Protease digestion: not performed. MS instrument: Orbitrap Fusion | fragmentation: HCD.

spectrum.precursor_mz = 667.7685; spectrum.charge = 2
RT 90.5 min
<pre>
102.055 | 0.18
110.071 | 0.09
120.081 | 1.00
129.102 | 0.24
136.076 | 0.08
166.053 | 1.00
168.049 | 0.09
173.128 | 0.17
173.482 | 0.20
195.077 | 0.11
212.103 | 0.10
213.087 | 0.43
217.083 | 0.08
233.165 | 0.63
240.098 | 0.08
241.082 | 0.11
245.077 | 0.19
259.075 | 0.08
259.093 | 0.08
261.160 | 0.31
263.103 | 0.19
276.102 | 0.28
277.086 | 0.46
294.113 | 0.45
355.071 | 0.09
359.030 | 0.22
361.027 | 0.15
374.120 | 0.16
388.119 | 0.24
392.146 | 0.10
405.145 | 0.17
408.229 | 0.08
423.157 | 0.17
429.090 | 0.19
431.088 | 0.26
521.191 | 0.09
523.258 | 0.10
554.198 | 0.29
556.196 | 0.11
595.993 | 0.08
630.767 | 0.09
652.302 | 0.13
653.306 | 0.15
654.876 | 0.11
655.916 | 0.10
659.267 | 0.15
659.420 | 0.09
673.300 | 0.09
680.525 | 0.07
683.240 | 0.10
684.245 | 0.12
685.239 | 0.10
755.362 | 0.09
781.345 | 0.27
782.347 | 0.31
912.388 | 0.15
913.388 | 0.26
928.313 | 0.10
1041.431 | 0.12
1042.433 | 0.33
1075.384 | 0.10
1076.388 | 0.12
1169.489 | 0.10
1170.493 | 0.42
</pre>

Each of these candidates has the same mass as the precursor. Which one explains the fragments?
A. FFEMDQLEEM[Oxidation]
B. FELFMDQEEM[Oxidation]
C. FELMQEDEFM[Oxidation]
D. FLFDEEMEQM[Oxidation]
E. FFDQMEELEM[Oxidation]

Option D, FLFDEEMEQM[Oxidation]. Matching the b and y ions to the spectrum gives 2 for A, 2 for B, 2 for C, 13 for D and 2 for E.

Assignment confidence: 99%
Peak annotations:
102.055 → imm. E
120.081 → imm. F
166.053 → y1
217.083 → internal DE-CO
233.165 → a2
241.082 → internal EE-H2O
245.077 → internal DE
259.093 → internal EE
261.160 → b2
263.103 → internal FD
276.102 → y2-H2O
277.086 → y2-NH3
294.113 → y2
374.120 → internal DEE
392.146 → internal FDE
405.145 → y3-H2O
408.229 → b3
423.157 → y3
521.191 → internal FDEE
523.258 → b4
554.198 → y4
652.302 → b5
683.240 → y5
781.345 → b6
912.388 → b7
1041.431 → b8
1169.489 → b9